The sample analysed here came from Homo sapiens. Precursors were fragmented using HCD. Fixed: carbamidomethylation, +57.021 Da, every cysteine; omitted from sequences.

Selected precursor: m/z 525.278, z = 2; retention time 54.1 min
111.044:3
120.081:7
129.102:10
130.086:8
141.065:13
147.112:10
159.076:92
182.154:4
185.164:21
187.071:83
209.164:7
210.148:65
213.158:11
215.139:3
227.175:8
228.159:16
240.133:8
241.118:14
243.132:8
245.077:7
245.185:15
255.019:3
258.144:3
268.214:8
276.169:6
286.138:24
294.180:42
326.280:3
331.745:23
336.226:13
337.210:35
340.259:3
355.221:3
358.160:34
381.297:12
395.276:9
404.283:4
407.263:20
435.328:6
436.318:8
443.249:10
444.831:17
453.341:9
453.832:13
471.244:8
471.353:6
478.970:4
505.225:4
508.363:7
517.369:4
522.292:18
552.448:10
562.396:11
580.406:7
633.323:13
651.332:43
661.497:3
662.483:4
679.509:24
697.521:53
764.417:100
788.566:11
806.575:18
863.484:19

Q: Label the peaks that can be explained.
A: 147.112 [y1+ +K]; 294.180 [y2+ +F]; 407.263 [y3+ +I]; 522.292 [y4+ +D]; 651.332 [y5+ +E]; 764.417 [y6+ +L]; 863.484 [y7+ +V]; 187.071 [b2+ +DA]; 286.138 [b3+ +V]; 129.102 [y1-H2O+]; 130.086 [y1-NH3+]; 276.169 [y2-H2O+]; 633.323 [y5-H2O+]; 159.076 [a2+]; 258.144 [a3+]; 185.164 [internal VL-CO]; 213.158 [internal VL]; 215.139 [internal LE-CO]; 243.132 [internal LE]; 245.077 [internal ED]; 358.160 [internal LED]; 471.244 [internal LEDI]; 505.225 [internal EDIF]; 120.081 [imm. F]

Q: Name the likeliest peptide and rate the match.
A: DAVLEDIFK (almost certain, 99%)

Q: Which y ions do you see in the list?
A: y1, y2, y3, y4, y5, y6 and y7.